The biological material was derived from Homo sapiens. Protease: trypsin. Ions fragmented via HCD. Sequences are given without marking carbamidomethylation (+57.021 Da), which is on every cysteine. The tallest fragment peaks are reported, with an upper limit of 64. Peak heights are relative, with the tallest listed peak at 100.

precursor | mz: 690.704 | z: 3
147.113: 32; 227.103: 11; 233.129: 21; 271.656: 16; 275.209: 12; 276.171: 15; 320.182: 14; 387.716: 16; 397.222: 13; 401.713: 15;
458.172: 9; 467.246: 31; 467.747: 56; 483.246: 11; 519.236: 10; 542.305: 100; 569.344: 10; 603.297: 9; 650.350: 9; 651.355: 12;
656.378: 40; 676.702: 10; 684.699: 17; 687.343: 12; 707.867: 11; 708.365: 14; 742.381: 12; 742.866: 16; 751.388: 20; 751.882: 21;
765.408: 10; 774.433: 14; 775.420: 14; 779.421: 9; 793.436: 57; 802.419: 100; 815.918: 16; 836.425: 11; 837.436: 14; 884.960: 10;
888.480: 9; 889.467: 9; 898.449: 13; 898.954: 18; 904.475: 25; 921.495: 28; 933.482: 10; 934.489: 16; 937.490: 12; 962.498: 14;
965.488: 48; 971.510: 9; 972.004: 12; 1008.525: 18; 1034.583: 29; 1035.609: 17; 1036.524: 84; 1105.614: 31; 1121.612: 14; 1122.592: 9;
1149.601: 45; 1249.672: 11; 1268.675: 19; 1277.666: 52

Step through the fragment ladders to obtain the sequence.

Given a precursor m/z of 690.704 and a charge of 3+, the neutral mass equals 2069.090 Da.

y ladder from the C-terminus, baseline water + proton = 19.018:
y1 147.113: +128.095 = K
y2 275.209: +128.096 = K
y4 569.344: +294.135 = a gap consistent with F + F
y5 656.378: +87.034 = S
y6 793.436: +137.058 = H
y7 921.495: +128.059 = Q
y8 1034.583: +113.088 = L/I
y9 1105.614: +71.031 = A
y10 1268.675: +163.061 = Y
Delta (MH+ - last y): 801.42 = a gap, not read here

b ladder from the N-terminus, baseline proton = 1.007:
b 542.305: +541.298 = a gap, not read here
b 802.419: +260.114 = a mass that would fit L/I + M(+15.99), or P + Y
b 965.488: +163.069 = Y
b 1036.524: +71.036 = A
b 1149.601: +113.077 = L/I
b 1277.666: +128.065 = Q

Putting the steps together: <541.298><260.114>YALQHS<294.135>KK. This is not a full sequence. L stands for leucine or isoleucine, which have the same mass.

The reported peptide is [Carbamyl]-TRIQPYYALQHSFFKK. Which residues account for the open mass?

The gap of 541.298 is [Carbamyl]-TRIQ, calculated 541.297.
The gap of 260.114 is PY, calculated 260.116.
The gap of 294.135 is FF, calculated 294.137.
Total: 2069.085 Da calculated, 2069.090 Da from the precursor.

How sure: almost certain, 99%
Peak assignments: 147.11 is y1 | 271.66 is b4^2+ | 275.21 is y2 | 276.17 is internal FK | 320.18 is b5^2+ | 397.22 is y6^2+ | 401.71 is b6^2+ | 483.25 is b7^2+ | 519.24 is internal HSFF | 542.31 is b4 | 569.34 is y4 | 656.38 is y5 | 684.70 is parent-H2O^3+ | 707.87 is b11^2+ | 708.37 is b11^2+ M+1 | 742.38 is b12-H2O^2+ | 742.87 is b12-NH3^2+ | 751.39 is b12^2+ | 775.42 is y6-H2O | 793.44 is y6 | 802.42 is b6 | 815.92 is b13-H2O^2+ | 898.45 is b14^2+ | 898.95 is b14^2+ M+1 | 904.48 is y7-NH3 | 921.50 is y7 | 937.49 is a7 | 962.50 is b15^2+ | 965.49 is b7 | 1008.53 is a8 | 1034.58 is y8 | 1036.52 is b8 | 1105.61 is y9 | 1121.61 is a9 | 1149.60 is b9 | 1249.67 is a10 | 1268.68 is y10 | 1277.67 is b10